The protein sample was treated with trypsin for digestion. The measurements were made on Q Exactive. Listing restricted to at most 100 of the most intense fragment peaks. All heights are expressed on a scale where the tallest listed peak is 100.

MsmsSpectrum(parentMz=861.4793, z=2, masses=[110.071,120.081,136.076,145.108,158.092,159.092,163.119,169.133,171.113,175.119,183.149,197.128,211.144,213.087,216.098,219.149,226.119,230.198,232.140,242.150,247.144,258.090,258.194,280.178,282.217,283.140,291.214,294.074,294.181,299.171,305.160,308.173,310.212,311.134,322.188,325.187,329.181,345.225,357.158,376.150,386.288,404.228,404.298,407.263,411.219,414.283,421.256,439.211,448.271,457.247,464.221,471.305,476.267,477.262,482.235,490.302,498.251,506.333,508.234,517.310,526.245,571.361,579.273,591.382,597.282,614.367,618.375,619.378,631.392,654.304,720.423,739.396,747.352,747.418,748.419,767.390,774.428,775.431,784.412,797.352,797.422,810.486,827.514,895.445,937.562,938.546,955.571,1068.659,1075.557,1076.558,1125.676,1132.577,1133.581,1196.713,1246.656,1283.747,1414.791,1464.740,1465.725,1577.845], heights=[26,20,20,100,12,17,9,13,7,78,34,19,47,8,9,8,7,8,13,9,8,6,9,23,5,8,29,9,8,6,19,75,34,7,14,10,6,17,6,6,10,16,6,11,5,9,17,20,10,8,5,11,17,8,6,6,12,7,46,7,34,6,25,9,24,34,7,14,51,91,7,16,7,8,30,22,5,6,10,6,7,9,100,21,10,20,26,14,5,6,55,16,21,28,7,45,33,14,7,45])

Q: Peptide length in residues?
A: Its length is 14 residues.

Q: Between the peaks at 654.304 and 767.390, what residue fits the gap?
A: gap=113.086; residue=leucine or isoleucine (L/I); residue mass=113.084

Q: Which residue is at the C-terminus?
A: R = arginine.

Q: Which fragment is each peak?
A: {"y1": 175.12, "y2": 322.19, "y3": 421.26, "y5": 631.39, "y7": 827.51, "y8": 955.57, "y9": 1068.66, "y10": 1125.68, "y11": 1196.71, "y12": 1283.75, "y13": 1414.79, "b1": 308.17, "b2": 439.21, "b3": 526.25, "b4": 597.28, "b5": 654.30, "b6": 767.39, "b7": 895.45, "y1-NH3": 158.09, "y2-NH3": 305.16, "y3-NH3": 404.23, "y4-NH3": 517.31, "y5-NH3": 614.37, "y7-NH3": 810.49, "y8-NH3": 938.55, "b3-H2O": 508.23, "b4-H2O": 579.27, "a1": 280.18, "a2": 411.22, "a3": 498.25, "a6": 739.40, "int PV-CO": 169.13, "int GL": 171.11, "int PI-CO": 183.15, "int PV": 197.13, "int PI": 211.14, "int SAG": 216.10, "int VF-CO": 219.15, "int QP": 226.12, "int LQ": 242.15, "int VF": 247.14, "int PVP": 294.18, "int GLQ": 299.17, "int VPI": 310.21, "int QPV": 325.19, "int SAGL": 329.18, "int PVPI": 407.26, "int PVPIV": 506.33, "F immonium": 120.08, "Y immonium": 136.08, "intact tag": 145.11}

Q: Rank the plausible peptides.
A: (+144.10)-YMSAGLQPVPIVFR
Assignment confidence: very high, 99%